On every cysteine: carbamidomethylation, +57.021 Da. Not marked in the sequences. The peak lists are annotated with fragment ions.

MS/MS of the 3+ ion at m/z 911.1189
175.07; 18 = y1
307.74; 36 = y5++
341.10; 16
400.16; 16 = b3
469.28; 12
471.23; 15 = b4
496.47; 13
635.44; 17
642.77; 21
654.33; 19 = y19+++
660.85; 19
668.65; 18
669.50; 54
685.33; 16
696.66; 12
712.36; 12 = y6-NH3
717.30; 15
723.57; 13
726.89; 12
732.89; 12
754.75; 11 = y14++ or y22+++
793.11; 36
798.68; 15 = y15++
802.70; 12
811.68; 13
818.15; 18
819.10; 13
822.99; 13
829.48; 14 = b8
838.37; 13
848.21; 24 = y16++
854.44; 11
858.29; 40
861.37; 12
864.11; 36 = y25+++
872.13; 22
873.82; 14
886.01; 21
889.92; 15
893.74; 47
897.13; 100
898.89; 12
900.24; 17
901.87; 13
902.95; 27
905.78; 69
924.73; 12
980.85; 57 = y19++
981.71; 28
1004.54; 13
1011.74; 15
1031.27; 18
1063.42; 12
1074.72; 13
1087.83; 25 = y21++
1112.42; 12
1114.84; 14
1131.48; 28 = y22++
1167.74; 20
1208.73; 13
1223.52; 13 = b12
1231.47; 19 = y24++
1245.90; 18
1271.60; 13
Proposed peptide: [Carbamyl]-VQEASDVGHAVSGDPAQVVLDAPRDR
Assignment confidence: 40%
Measured neutral mass: 2730.335 Da

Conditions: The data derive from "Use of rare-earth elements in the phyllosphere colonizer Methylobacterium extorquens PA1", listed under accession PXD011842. Species: Methylorubrum extorquens PA1. Conditions of this sample: strain: PA1; material: bacterial cells; setting: in planta (Arabidopsis thaliana phyllosphere). The digesting enzyme was trypsin. The measurements used Orbitrap Fusion as the mass spectrometer and HCD for fragmentation. MS2 resolution: low (0.5 m/z tolerance).